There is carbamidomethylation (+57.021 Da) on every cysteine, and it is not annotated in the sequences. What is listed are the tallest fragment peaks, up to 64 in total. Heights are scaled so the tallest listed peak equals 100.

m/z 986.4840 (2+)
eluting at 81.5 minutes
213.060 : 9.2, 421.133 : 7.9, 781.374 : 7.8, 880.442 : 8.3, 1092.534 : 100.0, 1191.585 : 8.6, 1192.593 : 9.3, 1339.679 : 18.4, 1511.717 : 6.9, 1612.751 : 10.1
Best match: QHCDILIAGVVSDEM(ox)LR - 60%; alternatively VLM(ox)TGDFVPDVETGATFR with an M+1 precursor - 15%
The evidence is split between these peptides.
Measured neutral mass: 1970.953 Da
Fragment annotation under the best match:
- y10, 1092.534
- b7, 880.442

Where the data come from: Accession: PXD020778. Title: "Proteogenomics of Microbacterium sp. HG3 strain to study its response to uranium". The analysed material came from Microbacterium sp. Experimental condition: strain: HG3. Proteins were digested with trypsin. Instrument of acquisition: Q Exactive HF.